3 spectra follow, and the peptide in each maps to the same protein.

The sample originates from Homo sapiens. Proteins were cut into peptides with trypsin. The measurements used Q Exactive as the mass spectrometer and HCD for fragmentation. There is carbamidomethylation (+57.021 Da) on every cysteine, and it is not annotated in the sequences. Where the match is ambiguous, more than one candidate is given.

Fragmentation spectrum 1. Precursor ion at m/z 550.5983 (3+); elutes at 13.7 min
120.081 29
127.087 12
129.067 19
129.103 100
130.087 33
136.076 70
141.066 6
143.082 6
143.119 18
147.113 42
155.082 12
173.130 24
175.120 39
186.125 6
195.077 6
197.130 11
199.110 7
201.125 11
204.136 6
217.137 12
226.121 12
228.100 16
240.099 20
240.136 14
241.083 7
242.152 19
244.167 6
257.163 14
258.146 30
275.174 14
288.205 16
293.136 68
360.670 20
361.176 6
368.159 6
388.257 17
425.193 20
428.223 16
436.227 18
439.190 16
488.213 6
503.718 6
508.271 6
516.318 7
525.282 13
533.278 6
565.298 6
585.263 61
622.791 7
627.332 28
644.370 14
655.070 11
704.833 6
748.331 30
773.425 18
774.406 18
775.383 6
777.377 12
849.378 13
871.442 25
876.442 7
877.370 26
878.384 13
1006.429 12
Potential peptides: {"PERSDYEEQQLQK": "secure"}
Interpreted peaks:
120.081 29 none
127.087 12 none
129.067 19 none
129.103 100 y1-H2O+
130.087 33 y1-NH3+
136.076 70 imm Y
141.066 6 none
143.082 6 none
143.119 18 none
147.113 42 y1+
155.082 12 none
173.130 24 none
175.120 39 none
186.125 6 none
195.077 6 none
197.130 11 none
199.110 7 a2+
201.125 11 none
204.136 6 none
217.137 12 none
226.121 12 none
228.100 16 none
240.099 20 none
240.136 14 none
241.083 7 none
242.152 19 none
244.167 6 none
257.163 14 y2-H2O+
258.146 30 y2-NH3+
275.174 14 y2+
288.205 16 none
293.136 68 b5++
360.670 20 none
361.176 6 none
368.159 6 none
388.257 17 y3+
425.193 20 none
428.223 16 none
436.227 18 none
439.190 16 b7++
488.213 6 int ERSD
503.718 6 b8++
508.271 6 none
516.318 7 y4+
525.282 13 none
533.278 6 none
565.298 6 none
585.263 61 b5+
622.791 7 none
627.332 28 none
644.370 14 y5+
655.070 11 none
704.833 6 none
748.331 30 b6+
773.425 18 y6+
774.406 18 none
775.383 6 none
777.377 12 none
849.378 13 a7+
871.442 25 none
876.442 7 none
877.370 26 b7+
878.384 13 none
1006.429 12 b8+

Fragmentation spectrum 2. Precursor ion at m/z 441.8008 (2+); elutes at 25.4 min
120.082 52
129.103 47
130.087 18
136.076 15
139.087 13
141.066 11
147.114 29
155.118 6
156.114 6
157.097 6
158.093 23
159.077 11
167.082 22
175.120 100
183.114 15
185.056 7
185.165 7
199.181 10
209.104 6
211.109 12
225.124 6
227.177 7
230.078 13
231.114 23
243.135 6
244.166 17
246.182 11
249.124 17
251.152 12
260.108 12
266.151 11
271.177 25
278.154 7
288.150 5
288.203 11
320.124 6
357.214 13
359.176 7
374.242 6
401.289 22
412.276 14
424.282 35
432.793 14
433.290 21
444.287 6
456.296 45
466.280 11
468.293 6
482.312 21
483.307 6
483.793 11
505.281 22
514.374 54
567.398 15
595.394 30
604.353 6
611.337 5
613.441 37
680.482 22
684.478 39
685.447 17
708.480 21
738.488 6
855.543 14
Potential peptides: {"[Acetyl]-RAVIILR": "probable"}
Interpreted peaks:
120.082 52 none
129.103 47 none
130.087 18 none
136.076 15 none
139.087 13 none
141.066 11 none
147.114 29 none
155.118 6 none
156.114 6 none
157.097 6 none
158.093 23 y1-NH3+
159.077 11 none
167.082 22 none
175.120 100 y1+
183.114 15 none
185.056 7 none
185.165 7 none
199.181 10 none
209.104 6 none
211.109 12 none
225.124 6 none
227.177 7 none
230.078 13 none
231.114 23 none
243.135 6 none
244.166 17 none
246.182 11 none
249.124 17 none
251.152 12 none
260.108 12 none
266.151 11 none
271.177 25 y2-NH3+
278.154 7 none
288.150 5 none
288.203 11 y2+
320.124 6 none
357.214 13 none
359.176 7 none
374.242 6 none
401.289 22 y3+
412.276 14 none
424.282 35 none
432.793 14 precursor-H2O++
433.290 21 precursor-NH3++
444.287 6 none
456.296 45 none
466.280 11 none
468.293 6 none
482.312 21 b4+
483.307 6 none
483.793 11 none
505.281 22 none
514.374 54 y4+
567.398 15 a5+
595.394 30 b5+
604.353 6 none
611.337 5 none
613.441 37 y5+
680.482 22 a6+
684.478 39 y6+
685.447 17 none
708.480 21 b6+
738.488 6 none
855.543 14 none

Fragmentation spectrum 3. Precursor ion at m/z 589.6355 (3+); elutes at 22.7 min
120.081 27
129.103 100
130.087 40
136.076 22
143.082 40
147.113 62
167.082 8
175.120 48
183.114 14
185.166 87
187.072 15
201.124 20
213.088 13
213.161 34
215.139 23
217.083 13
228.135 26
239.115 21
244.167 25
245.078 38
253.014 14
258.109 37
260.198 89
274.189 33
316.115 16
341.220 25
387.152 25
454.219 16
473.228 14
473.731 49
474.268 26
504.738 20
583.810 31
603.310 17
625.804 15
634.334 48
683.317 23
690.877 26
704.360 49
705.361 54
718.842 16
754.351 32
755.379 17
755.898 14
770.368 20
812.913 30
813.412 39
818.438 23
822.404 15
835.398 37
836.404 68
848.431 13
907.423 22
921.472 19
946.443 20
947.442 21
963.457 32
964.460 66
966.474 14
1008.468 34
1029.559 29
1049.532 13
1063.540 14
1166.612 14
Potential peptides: {"AADEITHCIRPQDIK": "secure"}
Interpreted peaks:
120.081 27 none
129.103 100 y1-H2O+
130.087 40 y1-NH3+
136.076 22 none
143.082 40 b2+
147.113 62 y1+
167.082 8 none
175.120 48 none
183.114 14 none
185.166 87 none
187.072 15 none
201.124 20 none
213.088 13 none
213.161 34 none
215.139 23 none
217.083 13 none
228.135 26 none
239.115 21 none
244.167 25 none
245.078 38 none
253.014 14 none
258.109 37 b3+
260.198 89 y2+
274.189 33 none
316.115 16 int ADE
341.220 25 none
387.152 25 b4+
454.219 16 none
473.228 14 none
473.731 49 none
474.268 26 none
504.738 20 none
583.810 31 y9++
603.310 17 none
625.804 15 none
634.334 48 y10++
683.317 23 none
690.877 26 y11++
704.360 49 none
705.361 54 none
718.842 16 none
754.351 32 b13++
755.379 17 none
755.898 14 none
770.368 20 none
812.913 30 y13++
813.412 39 y13++ M+1
818.438 23 none
822.404 15 none
835.398 37 none
836.404 68 none
848.431 13 y14++
907.423 22 none
921.472 19 none
946.443 20 none
947.442 21 none
963.457 32 none
964.460 66 none
966.474 14 none
1008.468 34 none
1029.559 29 y8+
1049.532 13 none
1063.540 14 none
1166.612 14 y9+

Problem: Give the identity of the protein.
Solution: RNA demethylase ALKBH5 (ALKBH5, Q6P6C2).

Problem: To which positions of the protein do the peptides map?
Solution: PERSDYEEQQLQK (66-78), AADEITHCIRPQDIK (260-274), RAVIILR (277-283).

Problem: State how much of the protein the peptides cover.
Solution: 35/394 residues (9%).